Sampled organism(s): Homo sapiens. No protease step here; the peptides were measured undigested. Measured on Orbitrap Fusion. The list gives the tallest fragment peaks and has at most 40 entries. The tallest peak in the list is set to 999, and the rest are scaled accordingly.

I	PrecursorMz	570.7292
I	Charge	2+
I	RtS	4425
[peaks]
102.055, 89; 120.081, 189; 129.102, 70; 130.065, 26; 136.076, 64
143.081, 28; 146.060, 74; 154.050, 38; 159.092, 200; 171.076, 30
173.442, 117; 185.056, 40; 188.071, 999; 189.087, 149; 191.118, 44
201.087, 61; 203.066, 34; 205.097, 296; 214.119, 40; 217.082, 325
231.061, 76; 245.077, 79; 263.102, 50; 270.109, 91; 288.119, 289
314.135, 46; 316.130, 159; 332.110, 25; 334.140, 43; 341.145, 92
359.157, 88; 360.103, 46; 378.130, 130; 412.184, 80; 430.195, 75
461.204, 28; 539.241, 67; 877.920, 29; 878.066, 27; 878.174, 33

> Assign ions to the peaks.
205.097 is y1 +W | 334.140 is y2 +E | 217.082 is b2 +SE | 288.119 is b3 +A | 359.157 is b4 +A | 430.195 is b5 +A | 316.130 is y2-H2O | 270.109 is b3-H2O | 341.145 is b4-H2O | 412.184 is b5-H2O | 189.087 is a2 | 143.081 is int(AA) | 201.087 is int(EA) | 203.066 is int(DD-CO) | 214.119 is int(AAA) | 231.061 is int(DD) | 245.077 is int(DE) | 263.102 is int(FD) | 360.103 is int(DDE) | 378.130 is int(FDD) | 102.055 is E immonium | 120.081 is F immonium | 159.092 is W immonium

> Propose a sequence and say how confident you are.
1. SEAAAFDDEW, firm

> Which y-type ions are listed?
y1 and y2.